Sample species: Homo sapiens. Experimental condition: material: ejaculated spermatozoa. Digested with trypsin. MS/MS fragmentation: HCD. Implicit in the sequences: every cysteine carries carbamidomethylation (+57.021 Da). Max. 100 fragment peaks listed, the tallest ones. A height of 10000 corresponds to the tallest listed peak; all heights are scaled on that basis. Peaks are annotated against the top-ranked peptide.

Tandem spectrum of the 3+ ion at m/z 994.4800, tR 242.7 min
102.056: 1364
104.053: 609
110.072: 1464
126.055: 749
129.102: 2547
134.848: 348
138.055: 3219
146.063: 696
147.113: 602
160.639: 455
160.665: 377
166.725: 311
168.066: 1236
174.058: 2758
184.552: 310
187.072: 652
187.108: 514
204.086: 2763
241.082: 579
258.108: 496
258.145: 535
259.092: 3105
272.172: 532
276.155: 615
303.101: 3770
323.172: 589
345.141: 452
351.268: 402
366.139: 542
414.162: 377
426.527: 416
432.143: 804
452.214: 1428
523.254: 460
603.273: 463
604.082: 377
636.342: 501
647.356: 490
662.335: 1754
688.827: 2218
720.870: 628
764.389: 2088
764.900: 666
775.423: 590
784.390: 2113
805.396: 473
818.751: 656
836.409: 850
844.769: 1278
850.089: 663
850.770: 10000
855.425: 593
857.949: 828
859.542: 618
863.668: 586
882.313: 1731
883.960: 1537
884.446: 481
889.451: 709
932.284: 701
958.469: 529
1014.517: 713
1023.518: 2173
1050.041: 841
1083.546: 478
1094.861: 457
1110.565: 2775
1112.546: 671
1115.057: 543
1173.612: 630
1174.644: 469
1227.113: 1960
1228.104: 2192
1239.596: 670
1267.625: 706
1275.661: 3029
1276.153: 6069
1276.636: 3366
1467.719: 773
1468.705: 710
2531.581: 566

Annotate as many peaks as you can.
y1 at 147.113, y8 at 784.390, y9 at 855.425, y11 at 1023.518, y12 at 1110.565, y13 at 1239.596, y14(2+) at 688.827, y17(2+) at 857.949, y20(2+) at 1014.517, y21(2+) at 1050.041, y24(2+) at 1227.113, y25(2+) at 1275.661, y25(3+) at 850.770, b1 at 174.058, b2 at 303.101, b3 at 432.143, y1-H2O at 129.102, a1 at 146.063, int PPQ at 323.172, int EPPQ at 452.214, int PPQEA at 523.254, imm(E) at 102.056, imm(M) at 104.053, imm(H) at 110.072, y25(2+) M+1 at 1276.153

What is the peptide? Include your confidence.
[+42.0106]-MEEPPQEALAEPLKHESPAAPSSAGHTK [firm]